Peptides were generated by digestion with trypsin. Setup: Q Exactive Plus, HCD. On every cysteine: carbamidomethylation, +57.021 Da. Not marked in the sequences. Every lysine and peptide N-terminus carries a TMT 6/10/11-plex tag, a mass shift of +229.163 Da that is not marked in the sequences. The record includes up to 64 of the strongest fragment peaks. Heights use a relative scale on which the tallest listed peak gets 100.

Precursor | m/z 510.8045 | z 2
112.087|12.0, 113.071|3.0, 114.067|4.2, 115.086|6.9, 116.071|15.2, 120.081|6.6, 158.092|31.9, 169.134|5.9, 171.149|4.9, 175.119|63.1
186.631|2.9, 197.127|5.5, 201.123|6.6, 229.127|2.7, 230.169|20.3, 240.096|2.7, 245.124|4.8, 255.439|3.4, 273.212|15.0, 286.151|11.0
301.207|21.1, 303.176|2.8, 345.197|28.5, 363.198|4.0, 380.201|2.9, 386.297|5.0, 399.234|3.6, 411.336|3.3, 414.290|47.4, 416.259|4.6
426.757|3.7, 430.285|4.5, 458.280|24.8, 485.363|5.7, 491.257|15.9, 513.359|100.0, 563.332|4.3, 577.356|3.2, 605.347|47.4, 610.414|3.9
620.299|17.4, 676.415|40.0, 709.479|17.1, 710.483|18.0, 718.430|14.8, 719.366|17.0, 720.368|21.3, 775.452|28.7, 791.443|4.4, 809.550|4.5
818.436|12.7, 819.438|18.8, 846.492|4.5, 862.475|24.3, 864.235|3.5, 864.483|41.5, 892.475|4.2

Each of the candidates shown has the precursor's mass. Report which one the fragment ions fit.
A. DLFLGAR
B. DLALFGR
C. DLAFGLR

Answer: A, DLFLGAR. Count of matched b and y ions: 11 for A, 6 for B and 6 for C.

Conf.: 0.99
Peak identities: 175.119 y1 +R | 303.176 y3 +GA | 416.259 y4 +L | 563.332 y5 +F | 676.415 y6 +L | 345.197 b1 +D | 458.280 b2 +L | 605.347 b3 +F | 718.430 b4 +L | 775.452 b5 +G | 846.492 b6 +A | 158.092 y1-NH3 | 229.127 y2-NH3 | 286.151 y3-NH3 | 399.234 y4-NH3 | 430.285 a2 | 577.356 a3 | 112.087 R-NH3 immonium | 120.081 F immonium | 230.169 whole tag